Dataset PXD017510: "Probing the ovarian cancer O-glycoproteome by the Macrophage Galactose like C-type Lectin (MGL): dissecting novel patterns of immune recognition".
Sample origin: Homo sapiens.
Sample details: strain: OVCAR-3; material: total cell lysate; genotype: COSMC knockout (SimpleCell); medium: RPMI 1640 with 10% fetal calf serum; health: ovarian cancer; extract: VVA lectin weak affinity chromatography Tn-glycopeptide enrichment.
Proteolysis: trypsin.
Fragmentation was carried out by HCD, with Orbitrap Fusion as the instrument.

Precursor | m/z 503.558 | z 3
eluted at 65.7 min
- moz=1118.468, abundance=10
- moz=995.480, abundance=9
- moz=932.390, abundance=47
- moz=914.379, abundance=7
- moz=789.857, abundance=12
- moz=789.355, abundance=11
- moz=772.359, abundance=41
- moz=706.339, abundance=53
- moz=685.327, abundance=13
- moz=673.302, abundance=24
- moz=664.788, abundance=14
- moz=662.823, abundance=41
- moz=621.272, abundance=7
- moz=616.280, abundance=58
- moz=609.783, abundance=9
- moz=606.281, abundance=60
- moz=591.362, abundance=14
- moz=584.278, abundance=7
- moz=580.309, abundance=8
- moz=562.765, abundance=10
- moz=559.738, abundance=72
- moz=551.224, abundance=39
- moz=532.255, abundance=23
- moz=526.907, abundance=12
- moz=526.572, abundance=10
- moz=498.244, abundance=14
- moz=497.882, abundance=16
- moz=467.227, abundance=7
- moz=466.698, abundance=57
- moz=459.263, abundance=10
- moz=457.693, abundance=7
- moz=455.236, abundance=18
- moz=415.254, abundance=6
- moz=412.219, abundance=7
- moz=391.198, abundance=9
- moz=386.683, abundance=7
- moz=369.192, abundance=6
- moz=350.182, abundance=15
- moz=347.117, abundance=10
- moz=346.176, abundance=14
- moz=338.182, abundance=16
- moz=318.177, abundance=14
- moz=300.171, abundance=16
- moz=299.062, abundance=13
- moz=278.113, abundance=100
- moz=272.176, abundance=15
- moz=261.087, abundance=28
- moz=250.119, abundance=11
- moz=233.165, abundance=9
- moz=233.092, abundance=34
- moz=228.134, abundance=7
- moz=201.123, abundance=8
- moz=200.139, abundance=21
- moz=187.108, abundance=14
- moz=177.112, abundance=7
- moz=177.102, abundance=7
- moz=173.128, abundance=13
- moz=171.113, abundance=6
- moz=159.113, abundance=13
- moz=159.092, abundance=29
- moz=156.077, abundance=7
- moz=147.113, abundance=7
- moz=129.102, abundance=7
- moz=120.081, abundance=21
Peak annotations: {"129.10": "y1-H2O", "147.11": "y1", "159.09": "immonium W", "200.14": "internal NI-CO", "228.13": "internal NI", "250.12": "a2", "261.09": "b2-NH3", "272.18": "internal IW-CO", "278.11": "b2", "300.17": "internal IW", "318.18": "y3", "347.12": "internal WC[+57.0215]", "386.68": "y7^2", "391.20": "b3", "455.24": "y4", "457.69": "y8-H2O^2", "466.70": "y8^2", "497.88": "parent-NH3^3", "551.22": "y9-NH3^2", "559.74": "y9^2", "584.28": "y5", "616.28": "y10^2", "664.79": "y11-NH3^2", "673.30": "y11^2", "685.33": "y6", "772.36": "y7", "914.38": "y8-H2O", "932.39": "y8", "1118.47": "y9"}
Peptide call: YNIWC[+57.0215]STEHGNK - 0.99
PTMs: carbamidomethylation on C5; Chemical formula: C65H93N19O21S; Calculated mass: 1507.6514 Da; Intensity explained: 57%; From protein: YTH domain-containing family protein 2 (YTHDF2, Q9Y5A9)